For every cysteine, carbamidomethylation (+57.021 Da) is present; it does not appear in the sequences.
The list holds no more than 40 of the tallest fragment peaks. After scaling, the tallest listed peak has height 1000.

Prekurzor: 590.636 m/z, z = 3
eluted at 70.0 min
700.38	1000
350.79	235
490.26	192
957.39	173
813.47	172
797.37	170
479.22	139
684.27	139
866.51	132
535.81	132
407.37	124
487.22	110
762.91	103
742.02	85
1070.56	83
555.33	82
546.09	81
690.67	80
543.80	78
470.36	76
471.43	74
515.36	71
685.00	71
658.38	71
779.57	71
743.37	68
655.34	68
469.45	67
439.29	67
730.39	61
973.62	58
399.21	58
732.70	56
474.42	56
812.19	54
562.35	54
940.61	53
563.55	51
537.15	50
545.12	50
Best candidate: QPEESLLCLPEDIVK (90%)
Modified residues: only the fixed ones
Elemental formula: C77H128N18O27S
Cleavages seen: 6 of 14
Residues the ladder does not order: Q1-L6, P10-E11, D12-I13, V14-K15
Peaks accounted for:
474.42 y4
700.38 y6
350.79 y6²⁺
813.47 y7
407.37 y7²⁺
973.62 y8
487.22 y8²⁺
543.80 y9²⁺
684.27 b6
797.37 b7
399.21 b7²⁺
957.39 b8
479.22 b8²⁺
1070.56 b9
535.81 b9²⁺
762.91 b13²⁺
470.36 b8-H2O²⁺

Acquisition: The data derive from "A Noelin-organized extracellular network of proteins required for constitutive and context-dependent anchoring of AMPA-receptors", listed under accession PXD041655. The study's record names Mus musculus and Rattus norvegicus. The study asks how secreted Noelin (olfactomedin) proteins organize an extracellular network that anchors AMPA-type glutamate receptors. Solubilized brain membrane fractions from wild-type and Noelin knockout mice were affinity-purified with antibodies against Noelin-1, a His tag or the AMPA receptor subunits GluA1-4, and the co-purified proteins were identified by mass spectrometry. Recorded for this sample: method: Orbitrap Elite, nanoLC-MS/MS, CID top-10, positive; genotype: wild type; treatment: affinity purification with anti-GluA1-4 antibody mix. The peptides result from digestion with trypsin. The experiment used CID for fragmentation. Expect fragment mass errors of up to 0.5 m/z.